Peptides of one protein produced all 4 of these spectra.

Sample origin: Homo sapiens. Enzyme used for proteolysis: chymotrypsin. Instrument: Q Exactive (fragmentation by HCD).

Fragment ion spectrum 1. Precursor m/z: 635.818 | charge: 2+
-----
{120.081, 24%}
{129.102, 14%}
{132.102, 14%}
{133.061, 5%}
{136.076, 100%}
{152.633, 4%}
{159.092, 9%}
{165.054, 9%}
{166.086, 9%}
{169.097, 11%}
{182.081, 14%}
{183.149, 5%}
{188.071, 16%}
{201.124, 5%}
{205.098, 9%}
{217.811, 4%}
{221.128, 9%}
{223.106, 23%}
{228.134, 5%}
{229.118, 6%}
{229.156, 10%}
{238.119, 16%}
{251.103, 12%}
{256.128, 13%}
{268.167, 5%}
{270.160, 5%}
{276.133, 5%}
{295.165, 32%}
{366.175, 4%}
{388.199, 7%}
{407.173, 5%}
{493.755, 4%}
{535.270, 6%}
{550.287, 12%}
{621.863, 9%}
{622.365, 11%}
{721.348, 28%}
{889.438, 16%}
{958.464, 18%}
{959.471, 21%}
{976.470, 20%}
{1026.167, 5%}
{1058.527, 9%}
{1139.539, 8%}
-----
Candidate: KMQFWPASYL
Conf.: 99%
Close rivals: none in contention
Marked peaks:
136.076	Y immonium
295.165	y2
721.348	b5
120.081	F immonium
223.106	internal SY-CO
976.470	b8
958.464	b8-H2O
238.119	internal PAS-H2O
889.438	b7
132.102	y1
256.128	internal PAS
550.287	y5
251.103	internal SY
169.097	internal PA
159.092	W immonium
1139.539	b9
388.199	b3
535.270	b4
276.133	internal QF
407.173	internal MQF

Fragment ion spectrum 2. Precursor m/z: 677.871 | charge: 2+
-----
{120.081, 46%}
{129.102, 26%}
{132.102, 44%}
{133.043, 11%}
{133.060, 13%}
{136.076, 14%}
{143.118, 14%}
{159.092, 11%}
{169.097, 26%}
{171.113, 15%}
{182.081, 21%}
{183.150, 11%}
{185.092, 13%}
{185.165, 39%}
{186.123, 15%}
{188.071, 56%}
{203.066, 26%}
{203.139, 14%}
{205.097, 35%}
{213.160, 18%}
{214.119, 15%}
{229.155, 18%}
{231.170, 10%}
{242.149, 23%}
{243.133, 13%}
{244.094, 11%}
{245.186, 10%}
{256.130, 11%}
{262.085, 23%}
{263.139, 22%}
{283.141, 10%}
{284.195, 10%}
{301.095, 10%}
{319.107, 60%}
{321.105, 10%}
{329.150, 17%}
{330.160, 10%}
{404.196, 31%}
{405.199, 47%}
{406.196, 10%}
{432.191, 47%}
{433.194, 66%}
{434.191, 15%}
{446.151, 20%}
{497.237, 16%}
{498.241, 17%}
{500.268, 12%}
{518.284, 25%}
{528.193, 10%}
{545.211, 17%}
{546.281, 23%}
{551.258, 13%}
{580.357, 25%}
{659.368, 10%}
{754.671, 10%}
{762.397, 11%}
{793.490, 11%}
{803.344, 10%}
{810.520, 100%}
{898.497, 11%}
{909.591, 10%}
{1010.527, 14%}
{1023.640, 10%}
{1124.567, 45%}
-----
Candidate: SDENVPRLVNVL
Conf.: 99%
Close rivals: none in contention
Marked peaks:
810.520	y7
1124.567	b10
132.102	y1
203.066	b2
580.357	internal PRLVN
446.151	b4
213.160	y2-H2O
1010.527	b9
793.490	y7-NH3
528.193	b5-NH3
1023.640	y9
909.591	y8
231.170	y2

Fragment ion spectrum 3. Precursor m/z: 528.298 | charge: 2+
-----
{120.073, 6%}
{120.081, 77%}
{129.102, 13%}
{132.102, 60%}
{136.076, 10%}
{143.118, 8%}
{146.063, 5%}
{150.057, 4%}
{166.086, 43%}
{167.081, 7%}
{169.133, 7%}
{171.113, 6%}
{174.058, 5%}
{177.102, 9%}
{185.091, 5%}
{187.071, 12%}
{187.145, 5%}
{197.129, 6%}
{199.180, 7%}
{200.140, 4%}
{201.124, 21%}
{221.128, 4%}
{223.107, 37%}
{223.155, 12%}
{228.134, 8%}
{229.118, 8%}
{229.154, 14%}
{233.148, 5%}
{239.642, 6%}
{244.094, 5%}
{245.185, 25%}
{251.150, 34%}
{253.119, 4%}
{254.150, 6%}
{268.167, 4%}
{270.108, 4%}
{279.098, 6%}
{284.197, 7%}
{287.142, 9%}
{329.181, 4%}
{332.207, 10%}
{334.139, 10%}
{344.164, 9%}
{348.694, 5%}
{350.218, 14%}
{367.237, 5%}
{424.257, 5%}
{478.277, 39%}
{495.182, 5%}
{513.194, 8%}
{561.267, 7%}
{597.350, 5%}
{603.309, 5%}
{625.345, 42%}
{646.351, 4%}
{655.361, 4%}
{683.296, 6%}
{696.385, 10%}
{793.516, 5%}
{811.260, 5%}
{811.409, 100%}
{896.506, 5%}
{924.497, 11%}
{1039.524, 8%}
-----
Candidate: HLVQFADLL
Conf.: 99%
Close rivals: none in contention
Marked peaks:
811.409	b7
120.081	F immonium
132.102	y1
625.345	b5
478.277	b4
251.150	b2
245.185	y2
201.124	internal DL-CO
350.218	b3
223.155	a2
187.071	internal AD
924.497	b8
334.139	internal FAD
696.385	b6
332.207	b3-H2O
229.118	internal DL
228.134	internal VQ
239.642	b4 2+
348.694	b6 2+
597.350	a5
200.140	internal VQ-CO

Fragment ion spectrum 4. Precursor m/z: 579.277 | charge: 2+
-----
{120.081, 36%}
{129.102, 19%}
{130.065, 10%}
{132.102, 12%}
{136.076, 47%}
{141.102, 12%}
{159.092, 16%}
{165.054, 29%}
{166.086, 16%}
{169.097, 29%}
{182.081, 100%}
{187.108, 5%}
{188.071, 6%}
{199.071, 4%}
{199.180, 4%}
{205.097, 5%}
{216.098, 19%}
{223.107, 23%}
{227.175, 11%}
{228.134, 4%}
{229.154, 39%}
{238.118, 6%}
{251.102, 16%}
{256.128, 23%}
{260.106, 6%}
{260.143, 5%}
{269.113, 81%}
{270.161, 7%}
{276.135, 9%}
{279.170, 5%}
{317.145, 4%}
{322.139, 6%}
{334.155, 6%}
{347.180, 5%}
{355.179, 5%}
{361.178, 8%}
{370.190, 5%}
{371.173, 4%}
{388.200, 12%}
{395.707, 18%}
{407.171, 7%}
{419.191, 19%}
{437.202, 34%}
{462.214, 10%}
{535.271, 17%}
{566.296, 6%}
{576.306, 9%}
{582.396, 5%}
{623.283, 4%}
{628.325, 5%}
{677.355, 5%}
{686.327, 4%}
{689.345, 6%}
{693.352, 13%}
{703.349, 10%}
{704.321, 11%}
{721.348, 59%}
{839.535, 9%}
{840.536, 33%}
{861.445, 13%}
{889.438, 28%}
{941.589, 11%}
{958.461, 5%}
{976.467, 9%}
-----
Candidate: KMQFWPASY
Conf.: 99%
Close rivals: none in contention
Marked peaks:
182.081	y1
269.113	y2
721.348	b5
136.076	Y immonium
120.081	F immonium
437.202	y4
169.097	internal PA
889.438	b7
256.128	internal PAS
419.191	y4-H2O
535.271	b4
251.102	y2-H2O
159.092	W immonium
693.352	a5
861.445	a7
141.102	internal PA-CO
388.200	b3
704.321	b5-NH3
462.214	internal QFW
276.135	internal QF
976.467	b8
361.178	b5 2+
407.171	internal MQF
238.118	internal PAS-H2O
334.155	internal FW
322.139	y3-H2O
260.106	internal MQ
260.143	b2
370.190	b3-H2O
958.461	b8-H2O
355.179	internal WPA
623.283	y5
371.173	b3-NH3

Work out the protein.
Myb-binding protein 1A (MYBBP1A, Q9BQG0).

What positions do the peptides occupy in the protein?
SDENVPRLVNVL (240-251), KMQFWPASY (295-303), KMQFWPASYL (295-304), HLVQFADLL (544-552).

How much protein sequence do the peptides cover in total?
31 of the 1328 residues, or 2%.